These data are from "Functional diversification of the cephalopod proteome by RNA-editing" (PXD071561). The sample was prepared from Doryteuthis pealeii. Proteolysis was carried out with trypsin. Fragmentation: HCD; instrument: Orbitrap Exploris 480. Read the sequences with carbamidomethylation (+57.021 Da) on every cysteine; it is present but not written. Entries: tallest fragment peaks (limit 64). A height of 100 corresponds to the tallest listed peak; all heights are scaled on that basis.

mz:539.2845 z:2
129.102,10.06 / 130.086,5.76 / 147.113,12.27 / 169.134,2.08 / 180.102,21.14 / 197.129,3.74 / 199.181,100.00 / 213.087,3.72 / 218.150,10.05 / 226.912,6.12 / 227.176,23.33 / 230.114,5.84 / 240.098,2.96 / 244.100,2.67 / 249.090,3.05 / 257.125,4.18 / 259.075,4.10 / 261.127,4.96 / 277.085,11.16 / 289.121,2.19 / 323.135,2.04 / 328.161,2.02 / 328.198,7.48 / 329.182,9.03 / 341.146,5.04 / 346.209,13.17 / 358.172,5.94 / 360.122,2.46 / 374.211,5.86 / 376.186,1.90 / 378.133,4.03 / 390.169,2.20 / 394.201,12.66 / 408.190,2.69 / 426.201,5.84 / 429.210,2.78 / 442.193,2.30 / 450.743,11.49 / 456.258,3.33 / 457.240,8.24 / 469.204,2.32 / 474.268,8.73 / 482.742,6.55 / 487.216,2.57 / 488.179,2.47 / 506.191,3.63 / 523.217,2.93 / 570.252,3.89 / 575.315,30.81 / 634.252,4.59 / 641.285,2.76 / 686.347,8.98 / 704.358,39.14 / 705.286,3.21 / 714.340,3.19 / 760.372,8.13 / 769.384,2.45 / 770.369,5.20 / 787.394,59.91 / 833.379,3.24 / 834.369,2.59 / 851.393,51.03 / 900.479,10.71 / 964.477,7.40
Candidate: IIM[Oxidation]ETQQAK 99%
Monoisotopic mass: 1076.5536 Da | Mass error: +0.8 ppm | Explained intensity: 84% | Cleavages seen: 8 of 8 | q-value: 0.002 | Protein: Syntaxin (O46345) | Location: 184-192 | Measured neutral mass: 1076.554 Da | Cleavage: one end was not made by the enzyme
Assignments: 147.11 (y1), 218.15 (y2), 346.21 (y3), 474.27 (y4), 575.32 (y5), 704.36 (y6), 851.39 (y7), 426.20 (y7²⁺), 964.48 (y8), 482.74 (y8²⁺), 227.18 (b2), 374.21 (b3), 129.10 (y1-H2O), 130.09 (y1-NH3), 328.20 (y3-H2O), 329.18 (y3-NH3), 456.26 (y4-H2O), 457.24 (y4-NH3), 686.35 (y6-H2O), 787.39 (y7-CH4SO), 833.38 (y7-H2O), 834.37 (y7-NH3), 394.20 (y7-CH4SO²⁺), 900.48 (y8-CH4SO), 450.74 (y8-CH4SO²⁺), 199.18 (a2), 230.11 (internal-TQ), 249.09 (internal-M[Oxidation]E-CO), 257.13 (internal-QQ), 259.08 (internal-M[Oxidation]E-H2O), 261.13 (internal-IM[Oxidation]), 277.09 (internal-M[Oxidation]E), 328.16 (internal-QQA), 358.17 (internal-TQQ), 360.12 (internal-M[Oxidation]ET-H2O), 378.13 (internal-M[Oxidation]ET), 390.17 (internal-IM[Oxidation]E), 429.21 (internal-TQQA), 487.22 (internal-ETQQ), 506.19 (internal-M[Oxidation]ETQ)